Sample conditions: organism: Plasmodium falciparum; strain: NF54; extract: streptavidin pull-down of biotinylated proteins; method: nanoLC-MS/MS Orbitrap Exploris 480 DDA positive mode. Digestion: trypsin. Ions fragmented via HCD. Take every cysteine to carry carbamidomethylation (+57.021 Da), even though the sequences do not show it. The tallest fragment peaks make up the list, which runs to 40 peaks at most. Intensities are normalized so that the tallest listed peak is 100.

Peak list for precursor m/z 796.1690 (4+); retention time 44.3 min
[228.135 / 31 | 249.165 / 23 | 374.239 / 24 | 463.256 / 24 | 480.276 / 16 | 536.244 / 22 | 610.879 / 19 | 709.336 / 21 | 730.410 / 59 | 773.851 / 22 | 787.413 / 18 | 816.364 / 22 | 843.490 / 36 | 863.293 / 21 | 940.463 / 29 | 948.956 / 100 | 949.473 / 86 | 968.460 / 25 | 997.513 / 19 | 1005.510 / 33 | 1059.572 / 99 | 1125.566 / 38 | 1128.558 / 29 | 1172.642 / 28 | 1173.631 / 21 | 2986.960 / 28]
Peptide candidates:
1. EKDSEINIGVGEFHINNIISELNEINIK: 0.90
Elemental formula: C139H225N37O48; Mass error: +5.2 ppm; Intensity explained: 54%; Residues the ladder does not order: E1-N7, I8-N17, S20-E21, N23-I25, N26-K28
Peaks accounted for:
228.135,IN internal
374.239,y3
730.410,y6
816.364,b7
843.490,y7
940.463,b17-NH3++
948.956,b17++
968.460,b9-H2O
1005.510,b18++
1059.572,y9
1172.642,y10